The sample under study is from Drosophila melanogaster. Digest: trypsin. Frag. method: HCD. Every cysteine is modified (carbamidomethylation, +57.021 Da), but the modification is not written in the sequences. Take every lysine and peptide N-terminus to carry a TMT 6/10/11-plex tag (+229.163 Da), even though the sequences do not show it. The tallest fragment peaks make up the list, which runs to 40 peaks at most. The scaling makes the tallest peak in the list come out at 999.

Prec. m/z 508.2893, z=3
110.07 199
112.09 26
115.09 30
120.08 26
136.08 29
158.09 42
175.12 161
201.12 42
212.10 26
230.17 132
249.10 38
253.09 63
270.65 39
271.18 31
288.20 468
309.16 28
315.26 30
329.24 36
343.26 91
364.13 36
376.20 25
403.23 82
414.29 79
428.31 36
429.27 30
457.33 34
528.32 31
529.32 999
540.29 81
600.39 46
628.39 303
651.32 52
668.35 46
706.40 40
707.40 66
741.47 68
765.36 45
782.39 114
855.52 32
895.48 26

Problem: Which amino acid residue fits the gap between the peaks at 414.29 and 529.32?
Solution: The gap comes to 115.03. The residue that fits is aspartate (D), residue mass 115.03.

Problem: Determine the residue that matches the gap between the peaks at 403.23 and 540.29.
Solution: Gap: 137.06 | Match: histidine (H) | Residue mass: 137.06

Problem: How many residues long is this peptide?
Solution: Number of residues: 11.

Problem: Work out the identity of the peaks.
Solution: immonium H = 110.07, immonium R-NH3 = 112.09, y1-NH3 = 158.09, y1 = 175.12, cleaved tag = 230.17, int(HD) = 253.09, y4^2+ = 270.65, y2-NH3 = 271.18, y2 = 288.20, a1 = 315.26, b1 = 343.26, y3 = 403.23, b2 = 414.29, b3 = 529.32, y4 = 540.29, a4 = 600.39, b4 = 628.39, y5-NH3 = 651.32, y5 = 668.35, b5 = 741.47, y6-NH3 = 765.36, y6 = 782.39, b6 = 855.52, y7 = 895.48

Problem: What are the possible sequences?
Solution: LADVLNQHDLR (firm, 99%)

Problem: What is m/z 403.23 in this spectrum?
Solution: The ion at m/z 403.23 is y3, corresponding to the last 3 residues (DLR), charge 1+.

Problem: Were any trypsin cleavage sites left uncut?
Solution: It has none.

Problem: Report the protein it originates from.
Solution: Actin-related protein 2/3 complex subunit (Arpc1, O97182), residues 47 to 57.

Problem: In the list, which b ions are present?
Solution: b1, b2, b3, b4, b5 and b6.